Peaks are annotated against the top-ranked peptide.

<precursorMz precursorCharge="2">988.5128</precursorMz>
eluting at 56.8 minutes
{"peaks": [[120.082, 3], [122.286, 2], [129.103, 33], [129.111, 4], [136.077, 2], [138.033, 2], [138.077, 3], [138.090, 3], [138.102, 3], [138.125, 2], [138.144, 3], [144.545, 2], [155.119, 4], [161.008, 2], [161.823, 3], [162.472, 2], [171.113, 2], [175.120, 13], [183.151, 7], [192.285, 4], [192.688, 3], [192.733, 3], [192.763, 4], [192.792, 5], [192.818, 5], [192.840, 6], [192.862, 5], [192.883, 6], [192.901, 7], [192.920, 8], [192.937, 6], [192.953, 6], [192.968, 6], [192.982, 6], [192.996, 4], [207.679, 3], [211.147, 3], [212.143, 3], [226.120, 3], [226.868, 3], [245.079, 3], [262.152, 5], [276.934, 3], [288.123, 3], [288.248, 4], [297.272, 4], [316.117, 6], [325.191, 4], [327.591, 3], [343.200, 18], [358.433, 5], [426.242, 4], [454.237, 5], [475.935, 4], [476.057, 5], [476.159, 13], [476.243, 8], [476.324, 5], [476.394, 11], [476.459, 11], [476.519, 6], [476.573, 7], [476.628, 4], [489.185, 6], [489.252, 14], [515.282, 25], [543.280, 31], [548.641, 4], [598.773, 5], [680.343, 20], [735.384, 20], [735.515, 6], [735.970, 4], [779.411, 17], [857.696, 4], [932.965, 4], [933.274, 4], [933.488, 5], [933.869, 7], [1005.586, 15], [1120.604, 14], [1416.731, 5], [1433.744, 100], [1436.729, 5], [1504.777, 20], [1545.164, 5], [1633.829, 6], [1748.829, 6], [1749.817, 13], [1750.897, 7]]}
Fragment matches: y1 +R 175.120, y2 +S 262.152, y6 680.343, y7 +V 779.411, y9 +LL 1005.586, y10 +D 1120.604, y13 +PSE 1433.744, y14 +A 1504.777, y15 +E 1633.829, y16 +D 1748.829, b3 +KVD 343.200, b5 +EA 543.280, b2-17 211.147, b3-18 325.191, b4-18 454.237, a5 515.282, internal DEA 316.117
Proposed peptide: KVDEAPSEDLLVAM[+31.9898]ALSR (probable)
Modified residues: dioxidation on M14 | Precursor error: +9.0 ppm | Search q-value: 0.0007 | Neutral mass: 1975.011 Da | Order not shown by the fragments: K1-V2, P6-E8, A13-L16

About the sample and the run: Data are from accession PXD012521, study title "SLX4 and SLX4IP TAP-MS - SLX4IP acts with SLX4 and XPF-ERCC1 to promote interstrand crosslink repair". Derived from Homo sapiens. Tandem affinity purification–mass spectrometry was used to identify interaction partners of SLX4IP and SLX4 in interstrand crosslink repair. HEK293T cells stably expressed SFB-tagged SLX4IP (C-terminal tag) or SLX4 (N- or C-terminal tag), either untreated or treated with mitomycin C; one purification per condition. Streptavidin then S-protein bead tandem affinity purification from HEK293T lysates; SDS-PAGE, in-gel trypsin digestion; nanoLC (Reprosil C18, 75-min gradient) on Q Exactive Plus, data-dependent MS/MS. The sample: strain: HEK293T; material: cells; treatment: mitomycin C; dose: 100 ng/ml; time: 24 h; extract: tandem affinity purification (streptavidin and S-protein beads). Proteins were subjected to digestion with trypsin. Precursor fragmentation: HCD.